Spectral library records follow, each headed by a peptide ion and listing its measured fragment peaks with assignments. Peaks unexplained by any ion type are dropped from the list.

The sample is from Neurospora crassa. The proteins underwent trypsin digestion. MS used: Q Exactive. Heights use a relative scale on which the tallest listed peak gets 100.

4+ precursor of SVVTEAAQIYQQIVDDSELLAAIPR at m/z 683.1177
101.0710	15	imm(Q)
102.0550	14	imm(E)
136.0760	45	imm(Y)
158.0920	4	y1-NH3
159.1130	61	a2
173.1290	5	internal VT-CO
175.1190	18	y1
183.1140	4	internal VT-H2O
185.1280	5	internal LA
185.1650	13	internal IV-CO
187.1080	45	b2
199.0710	4	internal SE-H2O
199.1810	4	internal LL-CO
201.1230	14	internal VT
213.1600	4	internal IV
214.1550	4	internal QI-CO
215.1380	4	internal EL-CO
217.0810	5	internal SE
227.1760	4	internal LL
231.0970	4	internal TE
242.1500	5	internal QI
243.1320	4	internal EL
255.1450	24	y2-NH3
257.1250	5	internal QQ
272.1710	28	y2
277.1550	4	internal IY
286.1760	10	b3
292.1290	13	internal YQ
385.2570	20	y3
420.1860	4	internal YQQ
456.2940	48	y4
498.2530	5	b5-H2O
527.3300	100	y5
533.2700	4	internal QIYQ
569.2910	10	b6-H2O
640.3200	8	b7-H2O
640.4160	43	y6
658.3330	5	b7
753.4980	13	y7
786.3940	5	b8
1084.5830	4	y10
1199.6190	11	y11
1298.6740	5	y12
How sure: 0.99

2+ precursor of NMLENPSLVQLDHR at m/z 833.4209
101.0710	12	imm(Q)
104.0530	4	imm(M)
110.0710	21	imm(H)
158.0920	10	y1-NH3
167.0820	4	internal PS-H2O
175.1190	53	y1
185.0920	4	internal PS
215.1380	11	internal LE-CO
216.0980	4	internal EN-CO
218.0950	55	a2
226.0810	5	internal EN-H2O
229.0630	5	b2-NH3
243.1320	14	internal LE
244.0930	5	internal EN
246.0910	62	b2
294.1680	4	y2-H2O
312.1780	100	y2
342.1470	9	b3-NH3
357.1760	12	internal LEN
359.1750	49	b3
488.2150	10	b4
532.7920	4	y9(2+)
668.3520	14	y5
767.4170	21	y6
880.4910	8	y7
967.5210	12	y8
1047.5530	10	y9-NH3
1064.5820	76	y9
1109.5460	9	b10-NH3
1110.5551	9	b10-NH3 isotope
1178.6240	19	y10
1307.6520	12	y11
How sure: 0.99

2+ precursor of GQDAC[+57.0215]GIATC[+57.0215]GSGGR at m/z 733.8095
101.0710	4	imm(Q)
112.0870	3	imm(R-NH3)
133.0420	9	imm(C(cam))
158.0920	11	a2
169.0600	20	b2-NH3
175.1190	33	y1
186.0870	31	b2
187.0700	3	internal DA
218.0580	8	internal C[+57.0215]G
284.0880	23	b3-NH3
289.0950	4	internal AC[+57.0215]G
289.1580	10	y3
301.1150	37	b3
331.1410	4	internal C[+57.0215]GI
347.0990	10	internal DAC[+57.0215]
354.1380	3	b4-H2O
355.1220	15	b4-NH3
372.1470	10	b4
404.1220	5	internal DAC[+57.0215]G
433.2140	17	y5
576.2190	10	y6-NH3
593.2470	23	y6
694.2920	36	y7
747.3110	3	y8-H2O
748.3000	4	y8-NH3
765.3290	100	y8
878.4220	15	y9
935.4350	72	y10
1095.4659	40	y11
1166.5050	15	y12
How sure: 0.99

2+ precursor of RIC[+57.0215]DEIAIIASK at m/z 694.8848
101.1080	5	imm(K)
112.0870	6	imm(R-NH3)
129.1020	60	y1-H2O
130.0860	31	y1-NH3
147.1130	45	y1
157.1330	7	internal IA-CO
185.1290	9	internal IA
216.1340	18	y2-H2O
234.1450	60	y2
287.1710	7	y3-H2O
305.1820	44	y3
394.1910	8	b6(2+)
418.2670	19	y4
429.7100	23	b7(2+)
528.2250	5	b4-NH3
545.2490	21	b4
674.2910	29	b5
685.8750	5	parent-H2O(2+)
787.3750	24	b6
841.3900	8	b7-NH3
858.4130	100	b7
943.5020	36	a8
954.4680	6	b8-NH3
971.4970	94	b8
1056.5890	20	a9
1084.5790	25	b9
1127.6230	15	a10
1155.6210	15	b10
1214.6541	5	y11-H2O
How sure: 0.99

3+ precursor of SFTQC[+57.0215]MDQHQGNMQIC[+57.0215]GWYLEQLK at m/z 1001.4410
101.0710	17	imm(Q)
104.0530	8	imm(M)
110.0720	15	imm(H)
120.0810	64	imm(F)
129.1020	17	y1-H2O
130.0860	10	y1-NH3
133.0430	11	imm(C(cam))
136.0760	13	imm(Y)
147.1130	15	y1
159.0910	14	imm(W)
207.1130	100	a2
212.1030	8	internal TQ-H2O
218.0590	7	internal C[+57.0215]G
230.1130	26	internal TQ
235.1080	38	b2
249.1230	9	internal FT
260.1070	10	internal MQ
260.1960	11	y2
266.1250	6	internal QH
318.1460	10	b3-H2O
336.1550	9	b3
370.2460	9	y3-H2O
371.1920	6	internal LEQ
371.2320	12	y3-NH3
388.2560	11	y3
390.1440	10	internal TQC[+57.0215]
404.1380	12	internal C[+57.0215]GW
446.2020	9	b4-H2O
517.2970	18	y4
630.3850	19	y5
979.5300	6	y7
1036.5430	17	y8
1196.5760	19	y9
1309.6610	9	y10
How sure: 0.99

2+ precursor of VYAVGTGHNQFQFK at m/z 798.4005
101.0710	3	imm(Q)
110.0710	21	imm(H)
120.0810	19	imm(F)
129.1020	31	y1-H2O
130.0860	12	y1-NH3
136.0760	88	imm(Y)
143.1180	15	internal AV-CO
147.1130	21	y1
171.1130	5	internal AV
207.1130	8	internal YA-CO
235.1080	14	internal YA
235.1440	78	a2
243.1070	4	internal NQ
263.1390	100	b2
276.1350	3	internal QF
276.1710	3	y2-H2O
294.1810	28	y2
334.1760	61	b3
353.1550	3	internal GTGH
391.1960	3	internal YAVG
404.2280	8	y3-H2O
405.2130	7	y3-NH3
422.2390	3	y3
474.7340	6	y7(2+)
569.3060	10	y4
582.2830	11	y10(2+)
631.8170	6	y11(2+)
680.3390	6	y5-NH3
697.3640	7	y5
794.3780	5	y6-NH3
811.4080	16	y6
948.4600	6	y7
1005.4890	12	y8
1145.5400	3	y10-H2O
1146.5300	5	y10-NH3
1163.5580	25	y10
How sure: 0.99